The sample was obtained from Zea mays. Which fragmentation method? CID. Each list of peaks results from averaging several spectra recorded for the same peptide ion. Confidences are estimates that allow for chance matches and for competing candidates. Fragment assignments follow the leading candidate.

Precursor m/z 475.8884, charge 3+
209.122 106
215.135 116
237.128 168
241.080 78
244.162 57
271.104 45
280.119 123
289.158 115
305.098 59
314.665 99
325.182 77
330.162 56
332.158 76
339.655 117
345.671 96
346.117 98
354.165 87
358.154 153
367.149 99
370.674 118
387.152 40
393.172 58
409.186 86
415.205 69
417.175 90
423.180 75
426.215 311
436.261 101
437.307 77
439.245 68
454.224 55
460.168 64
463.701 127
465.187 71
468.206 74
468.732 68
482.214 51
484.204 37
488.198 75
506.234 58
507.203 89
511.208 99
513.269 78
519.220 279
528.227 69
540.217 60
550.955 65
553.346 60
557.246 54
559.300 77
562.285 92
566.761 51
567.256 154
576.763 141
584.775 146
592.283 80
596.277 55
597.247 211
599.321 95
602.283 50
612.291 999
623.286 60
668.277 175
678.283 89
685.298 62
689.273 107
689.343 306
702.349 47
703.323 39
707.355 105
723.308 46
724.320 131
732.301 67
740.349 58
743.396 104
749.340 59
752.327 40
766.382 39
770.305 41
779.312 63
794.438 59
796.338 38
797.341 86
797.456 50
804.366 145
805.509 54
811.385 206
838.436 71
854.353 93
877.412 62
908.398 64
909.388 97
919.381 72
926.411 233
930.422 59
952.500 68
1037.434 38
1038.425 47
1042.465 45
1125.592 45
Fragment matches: 289.16 y2 +NR, 426.22 y3 +H, 612.29 y4 +W, 740.35 y5 +Q, 370.67 y5++, 811.39 y6 +A, 926.41 y7 +D, 528.23 y8++ +E, 584.78 y9++ +L, 409.19 y3-NH3, 908.40 y7-H2O, 909.39 y7-NH3, 1037.43 y8-H2O, 1038.43 y8-NH3, 519.22 y8-H2O++, 241.08 b2-NH3, 354.17 b3-NH3, 482.21 b4-H2O, 597.25 b5-H2O, 668.28 b6-H2O, 796.34 b7-H2O, 358.15 internal LED
Proposed sequence: QELEDAQWHNR - 0.99
Matched intensity: 37% | Order taken from the database: Q1-E2, N10-R11